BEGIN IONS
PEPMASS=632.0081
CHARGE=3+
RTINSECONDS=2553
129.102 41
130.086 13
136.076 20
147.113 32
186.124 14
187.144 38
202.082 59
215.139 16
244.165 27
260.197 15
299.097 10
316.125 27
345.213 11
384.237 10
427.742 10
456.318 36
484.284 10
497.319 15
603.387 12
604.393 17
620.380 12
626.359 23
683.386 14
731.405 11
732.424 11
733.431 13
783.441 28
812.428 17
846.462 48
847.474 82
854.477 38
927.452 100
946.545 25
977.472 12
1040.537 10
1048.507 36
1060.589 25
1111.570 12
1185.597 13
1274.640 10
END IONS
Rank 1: RQVLEGEDIAYKFTPK 0.99
PTMs: none
Molecular formula: C86H136N22O26
Theoretical neutral mass: 1892.9996 Da
Intensity explained: 47%
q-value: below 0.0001
Protein match: Lamin-B2 (Lmnb2, P21619)
Position in protein: 481-496
Order taken from the database: R1-V3, K12-F13
Fragment assignments:
m/z 927.452: b(8)
m/z 129.102: y(1)-H2O
m/z 854.477: y(7)
m/z 147.113: y(1)
m/z 783.441: y(6)
m/z 244.165: y(2)
m/z 626.359: b(5)
m/z 136.076: imm. Y
m/z 812.428: b(7)
m/z 497.319: b(4)
m/z 683.386: b(6)
m/z 130.086: y(1)-NH3
m/z 1111.570: b(10)
m/z 620.380: y(5)
m/z 345.213: y(3)
m/z 1040.537: b(9)
m/z 384.237: b(3)
m/z 1274.640: b(11)
m/z 427.742: y(7)++
m/z 484.284: y(8)++

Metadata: Species in the dataset: Homo sapiens and Mus musculus. Peptides were generated by digestion with trypsin. Fragmentation type: HCD.